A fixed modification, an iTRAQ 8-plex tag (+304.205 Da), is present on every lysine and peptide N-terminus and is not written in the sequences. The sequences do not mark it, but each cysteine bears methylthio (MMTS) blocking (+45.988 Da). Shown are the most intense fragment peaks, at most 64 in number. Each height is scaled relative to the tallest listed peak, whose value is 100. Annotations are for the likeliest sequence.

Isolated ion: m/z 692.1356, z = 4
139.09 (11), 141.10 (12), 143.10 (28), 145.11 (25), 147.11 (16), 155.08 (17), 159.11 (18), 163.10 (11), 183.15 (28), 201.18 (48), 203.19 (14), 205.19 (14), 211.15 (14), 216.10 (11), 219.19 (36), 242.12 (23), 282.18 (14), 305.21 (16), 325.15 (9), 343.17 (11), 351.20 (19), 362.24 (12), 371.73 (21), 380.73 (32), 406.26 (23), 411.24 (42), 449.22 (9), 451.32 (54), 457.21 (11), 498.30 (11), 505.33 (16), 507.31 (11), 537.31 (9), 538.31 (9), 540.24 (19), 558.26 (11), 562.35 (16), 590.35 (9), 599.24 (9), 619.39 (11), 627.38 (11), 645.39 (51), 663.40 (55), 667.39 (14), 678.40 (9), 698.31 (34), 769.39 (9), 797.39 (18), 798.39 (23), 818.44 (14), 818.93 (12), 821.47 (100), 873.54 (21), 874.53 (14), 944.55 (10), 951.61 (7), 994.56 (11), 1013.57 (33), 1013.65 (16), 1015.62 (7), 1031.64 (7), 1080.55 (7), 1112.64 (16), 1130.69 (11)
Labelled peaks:
internal PGS 242.12
internal PIA 282.18
tag ion 305.21
b1 406.26
y5(2+) 411.24
y1 451.32
internal PGSTN 457.21
b2 505.33
internal PGSTNT 558.26
b3 562.35
b4-H2O 645.39
b4 663.40
y3 667.39
y14(2+) 818.44
y5 821.47
b6 873.54
b8-H2O 1013.57
b9 1130.69
Peptide matches: {"TVGTPIASVPGSTNTGTVPGSEK": "very likely, 90%"}
Molecular formula: C105[13C]14H201N31[15N]2O41
Error: +2.3 ppm
Backbone bonds with an ion: 9 of 22
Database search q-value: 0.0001
From protein: 26S proteasome non-ATPase regulatory subunit 1 (PSMD1, Q99460)
Protein positions: 270-292
Taxon: Homo sapiens
Measured neutral mass: 2764.513 Da

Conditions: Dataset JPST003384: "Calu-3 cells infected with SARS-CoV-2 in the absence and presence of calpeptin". Biological source: Homo sapiens. Conditions of this sample: strain: Calu-3; material: cells. Proteins were proteolysed with trypsin. For these measurements the instrument was TripleTOF 5600.